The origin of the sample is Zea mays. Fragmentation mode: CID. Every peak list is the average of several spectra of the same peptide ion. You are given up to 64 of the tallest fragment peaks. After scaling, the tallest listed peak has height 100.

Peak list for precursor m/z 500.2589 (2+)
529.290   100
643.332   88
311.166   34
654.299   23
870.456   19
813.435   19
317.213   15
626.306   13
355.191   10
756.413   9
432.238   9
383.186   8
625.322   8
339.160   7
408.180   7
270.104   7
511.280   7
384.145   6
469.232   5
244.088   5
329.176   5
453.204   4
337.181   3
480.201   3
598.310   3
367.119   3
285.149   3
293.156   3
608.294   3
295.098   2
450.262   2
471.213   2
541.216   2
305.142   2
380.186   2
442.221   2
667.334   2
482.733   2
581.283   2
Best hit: EGGINPDGIK - 99%
Calculated mass: 998.5033 Da | Matched intensity: 73% | Bonds covered: 7 of 9 | Protein match: 4-hydroxy-7-methoxy-3-oxo-3,4-dihydro-2H-1,4-benzoxazin-2-yl glucoside beta-D-glucosidase 1, chloroplastic (GLU1, P49235) | Residues: 165-174 | Taxon: Zea mays
Fragment matches:
- y3, 317.213
- y4, 432.238
- y5, 529.290
- y6, 643.332
- y7, 756.413
- y8, 813.435
- y9, 870.456
- b3, 244.088
- b5, 471.213
- y5-H2O, 511.280
- y6-H2O, 625.322
- y6-NH3, 626.306
- b4-H2O, 339.160
- b5-H2O, 453.204
- internal PDG, 270.104
- internal GIN, 285.149
- internal PDGI, 383.186
- internal NPDG, 384.145